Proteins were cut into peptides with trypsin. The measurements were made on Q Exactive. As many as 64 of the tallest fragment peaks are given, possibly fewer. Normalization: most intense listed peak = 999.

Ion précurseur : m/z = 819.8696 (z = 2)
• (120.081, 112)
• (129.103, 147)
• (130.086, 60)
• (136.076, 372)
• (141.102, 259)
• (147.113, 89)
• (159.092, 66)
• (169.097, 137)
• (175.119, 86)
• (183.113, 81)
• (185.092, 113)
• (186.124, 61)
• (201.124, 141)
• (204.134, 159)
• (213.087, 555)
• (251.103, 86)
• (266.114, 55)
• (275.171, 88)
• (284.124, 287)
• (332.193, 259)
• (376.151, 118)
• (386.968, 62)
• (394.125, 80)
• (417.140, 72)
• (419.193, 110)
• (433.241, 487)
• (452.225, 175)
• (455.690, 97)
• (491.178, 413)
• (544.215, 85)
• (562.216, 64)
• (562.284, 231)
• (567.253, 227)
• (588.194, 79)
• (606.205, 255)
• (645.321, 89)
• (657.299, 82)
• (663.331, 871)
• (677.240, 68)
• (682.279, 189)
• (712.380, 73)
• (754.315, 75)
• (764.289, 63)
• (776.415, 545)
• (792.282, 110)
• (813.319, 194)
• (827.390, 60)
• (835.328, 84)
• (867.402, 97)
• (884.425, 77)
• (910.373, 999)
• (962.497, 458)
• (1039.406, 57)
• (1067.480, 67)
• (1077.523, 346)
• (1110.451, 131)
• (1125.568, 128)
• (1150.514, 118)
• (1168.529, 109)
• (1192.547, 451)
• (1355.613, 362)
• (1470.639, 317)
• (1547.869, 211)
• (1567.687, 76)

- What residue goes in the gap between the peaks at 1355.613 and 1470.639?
  Between the peaks lies a gap of 115.026, matching aspartate (D), for which the residue mass is 115.027.

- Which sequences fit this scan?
  APDYDDWITETGAGK 0.99

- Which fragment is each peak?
  147.113  y1
204.134  y2
275.171  y3
332.193  y4
433.241  y5
562.284  y6
663.331  y7
776.415  y8
962.497  y9
1077.523  y10
1192.547  y11
1355.613  y12
1470.639  y13
1567.687  y14
169.097  b2
284.124  b3
562.216  b5
677.240  b6
129.103  y1-18
130.086  y1-17
186.124  y2-18
645.321  y7-18
266.114  b3-18
141.102  a2
185.092  PD-28 internal
213.087  PD internal
376.151  PDY internal
394.125  DYD internal
417.140  DDW internal
491.178  PDYD internal
606.205  PDYDD internal
792.282  PDYDDW internal
136.076  imm(Y)
159.092  imm(W)

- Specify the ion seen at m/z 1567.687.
  The peak at m/z 1567.687 comes from y14, that is, the last 14 residues (PDYDDWITETGAGK), charge 1+.

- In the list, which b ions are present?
  b2, b3, b5 and b6.

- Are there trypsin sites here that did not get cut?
  No missed sites.